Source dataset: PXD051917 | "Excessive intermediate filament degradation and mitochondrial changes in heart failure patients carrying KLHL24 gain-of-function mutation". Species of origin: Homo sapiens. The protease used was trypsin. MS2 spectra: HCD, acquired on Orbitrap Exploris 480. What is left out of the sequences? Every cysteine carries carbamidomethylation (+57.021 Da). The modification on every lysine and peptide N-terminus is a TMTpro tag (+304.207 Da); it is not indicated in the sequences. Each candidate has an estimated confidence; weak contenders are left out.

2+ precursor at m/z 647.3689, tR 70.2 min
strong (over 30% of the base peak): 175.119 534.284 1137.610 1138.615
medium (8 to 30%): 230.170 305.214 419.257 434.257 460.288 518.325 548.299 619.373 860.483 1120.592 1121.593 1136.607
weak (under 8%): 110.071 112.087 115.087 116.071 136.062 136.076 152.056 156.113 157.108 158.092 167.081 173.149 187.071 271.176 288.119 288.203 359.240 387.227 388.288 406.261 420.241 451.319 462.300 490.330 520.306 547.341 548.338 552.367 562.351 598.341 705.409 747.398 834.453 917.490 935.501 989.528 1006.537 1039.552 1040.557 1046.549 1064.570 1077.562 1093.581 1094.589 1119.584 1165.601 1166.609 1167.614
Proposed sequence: EITGETALR 99%
Formula: C49[13C]7H97N13[15N]2O19 | Precursor error: -2.2 ppm | Explained intensity: 24% | Cleavages seen: 7 of 8 | From protein: Integrator complex subunit 6-like (INTS6L, Q5JSJ4) | Organism: Homo sapiens | Neutral mass: 1292.723 Da | Order taken from the database: T3-G4
Fragment annotation:
* 175.12 = y1
* 288.20 = y2
* 359.24 = y3
* 460.29 = y4
* 747.40 = y7
* 860.48 = y8
* 434.26 = b1
* 547.34 = b2
* 705.41 = b4
* 834.45 = b5
* 935.50 = b6
* 1006.54 = b7
* 157.11 = y1-H2O
* 158.09 = y1-NH3
* 271.18 = y2-NH3
* 917.49 = b6-H2O
* 406.26 = a1
* 288.12 = internal TGE
* 112.09 = imm(R-NH3)
* 305.21 = cleaved tag